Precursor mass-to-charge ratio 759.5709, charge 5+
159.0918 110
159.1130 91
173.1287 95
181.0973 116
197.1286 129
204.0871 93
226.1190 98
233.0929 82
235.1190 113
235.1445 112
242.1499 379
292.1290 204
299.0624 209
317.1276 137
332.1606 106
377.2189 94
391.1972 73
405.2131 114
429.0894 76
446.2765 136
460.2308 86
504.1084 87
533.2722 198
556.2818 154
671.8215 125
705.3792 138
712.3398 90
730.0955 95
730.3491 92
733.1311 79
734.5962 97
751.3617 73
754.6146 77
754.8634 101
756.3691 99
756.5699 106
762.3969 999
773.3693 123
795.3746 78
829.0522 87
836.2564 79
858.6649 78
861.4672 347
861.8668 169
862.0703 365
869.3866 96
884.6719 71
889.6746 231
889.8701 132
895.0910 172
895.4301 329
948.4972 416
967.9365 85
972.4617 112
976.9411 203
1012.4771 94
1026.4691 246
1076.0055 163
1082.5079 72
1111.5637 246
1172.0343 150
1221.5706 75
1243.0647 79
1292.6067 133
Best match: AAVYQPQPHPQPPPYGHC(cam)VTDSGVVYSVGMQWLK - 90%
Modifications: carbamidomethylation on C18
Formula: C173H253N45O48S2
Error: +0.0 ppm
Share of listed intensity explained: 54%
Backbone bonds with an ion: 11 of 33
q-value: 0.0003
Precursor neutral mass: 3792.818 Da
Order taken from the database: A1-V3, P6-G23, M30-Q31, W32-K34
Fragment annotation: 159.0918 [imm W], 226.1190 [int QP], 235.1190 [int PH], 242.1499 [b3], 292.1290 [int YQ], 317.1276 [int GMQ], 377.2189 [a4], 391.1972 [int VYQ], 405.2131 [b4], 446.2765 [y3], 460.2308 [int PQPH], 533.2722 [b5], 556.2818 [y9++], 705.3792 [y5], 762.3969 [y6], 829.0522 [b23+++], 861.4672 [y7], 862.0703 [b24+++], 895.0910 [b25+++], 895.4301 [b25+++ M+1], 948.4972 [y8], 1111.5637 [y9], 1243.0647 [b23++], 1292.6067 [b24++]

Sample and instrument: The sample: material: plasma. Peptides were produced with trypsin as the protease. The fragmentation method was HCD.